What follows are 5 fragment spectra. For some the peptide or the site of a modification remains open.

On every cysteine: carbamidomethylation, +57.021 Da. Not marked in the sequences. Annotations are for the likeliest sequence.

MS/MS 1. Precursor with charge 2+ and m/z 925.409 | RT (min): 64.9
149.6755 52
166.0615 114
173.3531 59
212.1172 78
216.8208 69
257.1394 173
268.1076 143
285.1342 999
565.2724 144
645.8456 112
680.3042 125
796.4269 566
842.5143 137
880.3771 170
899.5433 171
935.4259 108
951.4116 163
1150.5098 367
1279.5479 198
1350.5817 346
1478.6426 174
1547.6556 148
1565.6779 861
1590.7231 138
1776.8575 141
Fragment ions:
565.2724  y4
680.3042  y5
880.3771  y7
951.4116  y8
1150.5098  y10
1279.5479  y11
1350.5817  y12
1478.6426  y13
1565.6779  y14
285.1342  b2
1547.6556  y14-H2O
257.1394  a2
Likeliest peptide: FHSQAEAQAAEDEFNR
Conf.: confident
Modifications: none; Elemental formula: C78H112N24O29; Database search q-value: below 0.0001; From protein: Tyrosine--tRNA ligase (tyrS, Q6MNQ2); Position in protein: 304-319; Stretches of unproven order: F1-H2, A7-Q8, A10-E11, E13-R16

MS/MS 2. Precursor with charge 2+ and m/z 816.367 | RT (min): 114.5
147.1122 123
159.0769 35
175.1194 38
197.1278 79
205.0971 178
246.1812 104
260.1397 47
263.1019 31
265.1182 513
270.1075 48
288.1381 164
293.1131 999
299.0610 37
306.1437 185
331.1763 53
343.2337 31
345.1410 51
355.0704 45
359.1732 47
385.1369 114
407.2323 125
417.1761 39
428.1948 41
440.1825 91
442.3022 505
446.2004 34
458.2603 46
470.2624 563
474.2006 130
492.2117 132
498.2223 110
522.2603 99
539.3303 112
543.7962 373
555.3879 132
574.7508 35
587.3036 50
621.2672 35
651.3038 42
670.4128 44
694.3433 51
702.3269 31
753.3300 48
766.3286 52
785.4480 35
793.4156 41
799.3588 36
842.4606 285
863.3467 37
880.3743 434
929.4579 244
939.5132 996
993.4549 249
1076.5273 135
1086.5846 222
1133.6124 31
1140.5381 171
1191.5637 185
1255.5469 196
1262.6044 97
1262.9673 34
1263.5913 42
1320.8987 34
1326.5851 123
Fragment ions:
147.1122  y1
407.2323  y3
522.2603  y4
651.3038  y5
766.3286  y6
880.3743  y7
993.4549  y8
1140.5381  y9
1255.5469  y10
1326.5851  y11
205.0971  b2
306.1437  b3
492.2117  b5
343.2337  y3-CH4SO
458.2603  y4-CH4SO
587.3036  y5-CH4SO
702.3269  y6-CH4SO
863.3467  y7-NH3
929.4579  y8-CH4SO
1076.5273  y9-CH4SO
288.1381  b3-H2O
359.1732  b4-H2O
474.2006  b5-H2O
621.2672  b6-H2O
345.1410  internal GTAD
Likeliest peptide: FGTADFINDEDM(ox)LK
Conf.: confident
Modifications: oxidation on M12; Elemental formula: C71H106N16O26S; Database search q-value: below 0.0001; From protein: Tyrosine--tRNA ligase (tyrS, Q6MNQ2); Position in protein: 13-26; Stretches of unproven order: F1-G2, M12-L13

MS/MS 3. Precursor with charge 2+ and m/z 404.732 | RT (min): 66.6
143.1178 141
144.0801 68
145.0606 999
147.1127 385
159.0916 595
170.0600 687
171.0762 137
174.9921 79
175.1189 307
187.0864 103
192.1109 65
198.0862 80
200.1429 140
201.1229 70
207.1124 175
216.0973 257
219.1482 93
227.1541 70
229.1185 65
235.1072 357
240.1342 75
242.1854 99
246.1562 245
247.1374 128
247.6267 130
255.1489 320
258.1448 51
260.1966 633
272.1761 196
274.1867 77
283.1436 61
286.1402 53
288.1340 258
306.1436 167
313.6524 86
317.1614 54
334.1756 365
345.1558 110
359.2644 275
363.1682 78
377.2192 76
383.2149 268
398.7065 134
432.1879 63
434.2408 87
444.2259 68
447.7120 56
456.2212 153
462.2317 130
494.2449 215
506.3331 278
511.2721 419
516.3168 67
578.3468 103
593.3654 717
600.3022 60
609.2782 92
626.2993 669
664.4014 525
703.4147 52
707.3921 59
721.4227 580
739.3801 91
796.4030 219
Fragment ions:
147.1127  y1
260.1966  y2
359.2644  y3
506.3331  y4
593.3654  y5
664.4014  y6
721.4227  y7
145.0606  b2
216.0973  b3
242.1854  y2-H2O
703.4147  y7-H2O
198.0862  b3-H2O
432.1879  b5-H2O
288.1340  internal ASF-H2O
306.1436  internal ASF
334.1756  internal SFV
363.1682  internal GASF
Likeliest peptide: SGASFVLK
Conf.: confident
Modifications: none; Elemental formula: C37H61N9O11; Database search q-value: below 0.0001; From protein: Tyrosine--tRNA ligase (tyrS, Q6MNQ2); Position in protein: 386-393; Stretches of unproven order: none

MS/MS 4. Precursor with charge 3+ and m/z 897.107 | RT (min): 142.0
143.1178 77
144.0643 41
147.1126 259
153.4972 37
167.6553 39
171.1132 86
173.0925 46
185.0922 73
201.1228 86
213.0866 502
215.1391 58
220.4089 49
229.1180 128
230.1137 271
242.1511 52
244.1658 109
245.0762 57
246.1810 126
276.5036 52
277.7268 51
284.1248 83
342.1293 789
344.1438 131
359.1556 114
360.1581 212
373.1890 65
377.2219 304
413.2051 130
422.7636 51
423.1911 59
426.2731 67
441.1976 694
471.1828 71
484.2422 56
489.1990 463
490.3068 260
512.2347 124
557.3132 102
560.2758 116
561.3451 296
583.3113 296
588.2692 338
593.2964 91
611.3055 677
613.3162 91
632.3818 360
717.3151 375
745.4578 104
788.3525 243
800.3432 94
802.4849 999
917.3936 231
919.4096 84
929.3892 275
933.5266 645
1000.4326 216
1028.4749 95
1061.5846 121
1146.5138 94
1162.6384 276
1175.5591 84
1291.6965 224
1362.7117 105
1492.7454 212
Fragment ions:
147.1126  y1
246.1810  y2
377.2219  y3
490.3068  y4
561.3451  y5
632.3818  y6
745.4578  y7
802.4849  y8
933.5266  y9
1061.5846  y10
1162.6384  y11
1362.7117  y13
171.1132  b2
512.2347  b5
611.3055  b6
593.2964  b6-H2O
143.1178  a2
484.2422  a5
583.3113  a6
185.0922  internal PD-CO
201.1228  internal EV-CO
213.0866  internal PD
229.1180  internal EV
230.1137  internal TQ
242.1511  internal GLA
245.0762  internal DE
342.1293  internal PDE
344.1438  internal DEV
359.1556  internal ETQ
360.1581  internal PDF
373.1890  internal MGLA
441.1976  internal PDEV
489.1990  internal PDFE
588.2692  internal PDFEV
Likeliest peptide: GLPDEVPDFEVEAETQMGLAALMVK
Conf.: confident
Modifications: none; Elemental formula: C118H189N27O40S2; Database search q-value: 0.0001; From protein: Tyrosine--tRNA ligase (tyrS, Q6MNQ2); Position in protein: 325-349; Stretches of unproven order: G1-L2, P3-E5, P7-E12, A13-E14

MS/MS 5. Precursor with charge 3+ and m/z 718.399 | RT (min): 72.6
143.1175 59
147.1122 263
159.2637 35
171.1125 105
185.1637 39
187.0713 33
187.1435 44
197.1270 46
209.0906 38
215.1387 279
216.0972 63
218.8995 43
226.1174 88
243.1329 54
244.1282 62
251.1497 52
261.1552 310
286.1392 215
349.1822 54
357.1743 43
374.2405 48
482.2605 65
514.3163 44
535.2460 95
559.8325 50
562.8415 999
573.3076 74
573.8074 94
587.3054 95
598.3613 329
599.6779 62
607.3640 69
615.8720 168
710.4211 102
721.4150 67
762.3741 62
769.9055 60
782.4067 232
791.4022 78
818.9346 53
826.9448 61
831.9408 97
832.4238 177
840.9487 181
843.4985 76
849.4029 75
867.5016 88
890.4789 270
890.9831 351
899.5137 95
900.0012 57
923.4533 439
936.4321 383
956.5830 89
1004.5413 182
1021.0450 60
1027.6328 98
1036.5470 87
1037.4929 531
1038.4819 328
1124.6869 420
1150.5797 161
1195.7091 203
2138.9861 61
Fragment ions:
147.1122  y1
261.1552  y2
374.2405  y3
867.5016  y8
615.8720  y11^2
171.1125  b2
357.1743  b4
923.4533  b9
1036.5470  b10
587.3054  b11^2
791.4022  b15^2
840.9487  b16^2
890.4789  b17^2
244.1282  y2-NH3
607.3640  y11-NH3^2
782.4067  b15-H2O^2
831.9408  b16-H2O^2
832.4238  b16-NH3^2
143.1175  a2
890.9831  b17^2 iso1
Likeliest peptide: LGADPTRPDIHLGHTVVINK
Conf.: likely
Other possibilities: LGADPTRPDIHIGHTVVINK, unlikely; LGADPTRPDIHIGHTVVLNK, unlikely

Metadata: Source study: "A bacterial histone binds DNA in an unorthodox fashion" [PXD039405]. Protease for the digest: trypsin. Frag. method: HCD.